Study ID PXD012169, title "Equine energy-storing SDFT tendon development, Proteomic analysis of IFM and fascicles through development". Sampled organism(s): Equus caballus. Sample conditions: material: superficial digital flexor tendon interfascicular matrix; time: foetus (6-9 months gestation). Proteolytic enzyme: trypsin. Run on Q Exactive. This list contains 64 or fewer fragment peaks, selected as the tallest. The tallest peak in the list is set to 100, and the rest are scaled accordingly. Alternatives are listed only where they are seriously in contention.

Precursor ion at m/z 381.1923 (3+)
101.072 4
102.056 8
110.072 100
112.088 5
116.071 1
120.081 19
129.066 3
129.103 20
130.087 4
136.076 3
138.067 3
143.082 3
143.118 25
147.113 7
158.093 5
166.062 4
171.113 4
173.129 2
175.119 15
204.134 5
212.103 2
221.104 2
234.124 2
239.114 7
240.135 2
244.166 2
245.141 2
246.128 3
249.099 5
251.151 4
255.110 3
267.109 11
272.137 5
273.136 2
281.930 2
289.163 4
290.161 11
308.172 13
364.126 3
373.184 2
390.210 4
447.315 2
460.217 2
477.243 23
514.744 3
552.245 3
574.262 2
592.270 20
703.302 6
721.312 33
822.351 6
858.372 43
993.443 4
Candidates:
1) LGIHEDSTNR - firm, 99%
Chemical formula: C46H76N16O18; Calculated monoisotopic mass: 1140.5523 Da; Mass error: +2.4 ppm; Bonds covered: 9 of 9; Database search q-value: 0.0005; Precursor neutral mass: 1140.555 Da
Ions assigned:
110.07 → Imm-H
858.37 → y7
721.31 → y6
143.12 → a2
477.24 → y4
592.27 → y5
175.12 → y1
308.17 → int GIH
267.11 → int HE
102.06 → Imm-E
239.11 → int HE-CO
703.30 → y6-H2O
272.14 → y2-NH3
249.10 → int HE-H2O
112.09 → Imm-R-NH3
158.09 → y1-NH3
390.21 → y3
171.11 → b2
289.16 → y2
251.15 → int IH
514.74 → y9²⁺
574.26 → y5-H2O
373.18 → y3-NH3
460.22 → y4-NH3